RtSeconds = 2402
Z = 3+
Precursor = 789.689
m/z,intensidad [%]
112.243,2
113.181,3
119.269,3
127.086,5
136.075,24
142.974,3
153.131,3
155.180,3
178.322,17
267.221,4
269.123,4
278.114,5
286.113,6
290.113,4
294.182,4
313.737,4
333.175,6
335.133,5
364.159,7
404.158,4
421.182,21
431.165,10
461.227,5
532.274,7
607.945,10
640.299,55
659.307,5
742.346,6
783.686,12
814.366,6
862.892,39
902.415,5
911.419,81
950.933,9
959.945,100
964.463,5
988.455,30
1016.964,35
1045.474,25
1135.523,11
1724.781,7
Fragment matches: 959.945 y21^2+, 911.419 y20^2+, 862.892 y19^2+, 1016.964 y23^2+, 988.455 y22^2+, 1045.474 y24^2+, 136.075 Y immonium, 783.686 p-18^3+, 1135.523 y12, 431.165 b6-18, 950.933 y21-18^2+, 1724.781 y19, 532.274 y5, 742.346 y16^2+, 333.175 y3, 814.366 y18^2+, 902.415 y20-18^2+, 964.463 y9, 278.114 b3, 461.227 y4, 335.133 b4, 269.123 internal GGGP
Possible sequences:
- GGYGGGPPPSGPGGHGGGPGMFAQGEK: 99%
Modified residues: none
Calculated monoisotopic mass: 2366.0498 Da
Share of listed intensity explained: 73%
Backbone bonds with an ion: 13 of 26
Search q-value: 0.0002
Measured neutral mass: 2366.045 Da
Residues the ladder does not order: G1-Y3, S10-G11, P12-H15, P19-F22, G25-K27

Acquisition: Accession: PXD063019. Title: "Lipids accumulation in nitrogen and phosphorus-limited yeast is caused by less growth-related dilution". The study covers Yarrowia lipolytica and Rhodotorula toruloides. The sample: strain: IFO0880; material: cells; method: label-free data-dependent acquisition, Orbitrap Fusion Lumos. The digestion used trypsin. The technique used to fragment the peptides was HCD.